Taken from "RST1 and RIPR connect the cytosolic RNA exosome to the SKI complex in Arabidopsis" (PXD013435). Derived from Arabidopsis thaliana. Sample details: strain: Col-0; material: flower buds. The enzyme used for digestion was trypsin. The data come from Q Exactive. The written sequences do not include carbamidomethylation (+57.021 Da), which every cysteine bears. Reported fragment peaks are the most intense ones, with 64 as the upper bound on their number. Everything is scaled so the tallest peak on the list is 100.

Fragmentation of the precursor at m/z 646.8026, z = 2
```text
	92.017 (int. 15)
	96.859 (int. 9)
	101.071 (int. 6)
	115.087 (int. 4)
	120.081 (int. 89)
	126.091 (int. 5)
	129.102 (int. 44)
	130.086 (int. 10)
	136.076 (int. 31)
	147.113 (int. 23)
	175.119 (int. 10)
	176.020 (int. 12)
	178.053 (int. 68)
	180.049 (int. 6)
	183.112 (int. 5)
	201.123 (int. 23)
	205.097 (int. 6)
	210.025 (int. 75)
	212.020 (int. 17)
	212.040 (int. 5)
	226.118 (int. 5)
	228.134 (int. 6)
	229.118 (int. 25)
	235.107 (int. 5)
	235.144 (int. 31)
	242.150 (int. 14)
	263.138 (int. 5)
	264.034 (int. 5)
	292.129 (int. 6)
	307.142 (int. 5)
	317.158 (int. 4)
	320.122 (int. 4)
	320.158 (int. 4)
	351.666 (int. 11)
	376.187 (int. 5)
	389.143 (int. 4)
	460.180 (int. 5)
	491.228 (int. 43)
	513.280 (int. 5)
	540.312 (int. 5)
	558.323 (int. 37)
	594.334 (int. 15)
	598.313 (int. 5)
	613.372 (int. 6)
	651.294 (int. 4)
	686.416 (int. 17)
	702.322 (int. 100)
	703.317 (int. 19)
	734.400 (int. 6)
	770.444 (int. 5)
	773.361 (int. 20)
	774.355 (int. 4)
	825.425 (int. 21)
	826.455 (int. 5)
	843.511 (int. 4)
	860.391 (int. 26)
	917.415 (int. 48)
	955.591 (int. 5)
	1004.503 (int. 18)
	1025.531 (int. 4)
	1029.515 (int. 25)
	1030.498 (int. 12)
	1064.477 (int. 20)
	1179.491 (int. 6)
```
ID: LDFGSAPNPSCK
Estimated probability: 0.99
Mods: only the fixed ones
Mass error: +3.1 ppm
Explained intensity: 47%
Bond coverage: 9 of 11
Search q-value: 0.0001
Measured neutral mass: 1291.591 Da
Stretches of unproven order: P7-N8, P9-S10
What each peak is: 702.322: y6 | 120.081: immonium F | 917.415: y9 | 129.102: y1-H2O | 491.228: y4 | 860.391: y8 | 229.118: b2 | 147.113: y1 | 201.123: a2 | 773.361: y7 | 1064.477: y10 | 351.666: y6 2+ | 130.086: y1-NH3 | 205.097: int. FG | 1179.491: y11 | 292.129: int. FGS | 307.142: y2 | 376.187: b3 | 320.122: int. DFG